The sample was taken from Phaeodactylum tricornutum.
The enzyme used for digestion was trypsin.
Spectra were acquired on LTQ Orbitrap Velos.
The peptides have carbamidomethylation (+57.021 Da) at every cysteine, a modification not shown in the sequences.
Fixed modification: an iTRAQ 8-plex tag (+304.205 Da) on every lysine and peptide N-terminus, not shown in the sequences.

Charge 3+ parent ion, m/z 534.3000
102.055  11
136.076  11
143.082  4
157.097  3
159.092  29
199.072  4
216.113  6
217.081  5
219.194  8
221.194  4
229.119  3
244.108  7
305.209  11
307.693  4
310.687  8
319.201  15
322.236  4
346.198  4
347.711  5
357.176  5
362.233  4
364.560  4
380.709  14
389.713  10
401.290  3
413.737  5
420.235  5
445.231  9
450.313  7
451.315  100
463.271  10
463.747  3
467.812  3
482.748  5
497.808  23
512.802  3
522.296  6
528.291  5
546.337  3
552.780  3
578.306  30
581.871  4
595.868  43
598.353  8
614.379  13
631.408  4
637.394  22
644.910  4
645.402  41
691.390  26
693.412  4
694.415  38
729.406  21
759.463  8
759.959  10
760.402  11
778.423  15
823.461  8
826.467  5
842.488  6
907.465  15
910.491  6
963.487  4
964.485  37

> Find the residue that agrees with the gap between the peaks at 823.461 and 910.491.
With a residue mass of 87.032, serine (S) matches the gap of 87.030.

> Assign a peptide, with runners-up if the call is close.
GTDLSQ(deam)GWK (confidence 99%)

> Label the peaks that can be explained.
{"immonium W": 159.092, "TD-H2O internal": 199.072, "GW-CO internal": 216.113, "TD internal": 217.081, "DL internal": 229.119, "GW internal": 244.108, "tag ion": 305.209, "y2-NH3++": 310.687, "y2++": 319.201, "y3++": 347.711, "b1+": 362.233, "y1+": 451.315, "precursor-H2O+++": 528.291, "b3+": 578.306, "y2+": 637.394, "b4+": 691.390, "y3+": 694.415, "b5+": 778.423, "y4+": 823.461, "b6+": 907.465, "y5+": 910.491, "b7+": 964.485}

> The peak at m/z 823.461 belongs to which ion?
m/z 823.461 represents y4+, namely the last 4 residues (QGWK), charge 1+.

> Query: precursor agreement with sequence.
Against the calculated m/z of 534.2979, the error is +4.0 ppm.

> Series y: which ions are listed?
y1, y2, y3, y4 and y5.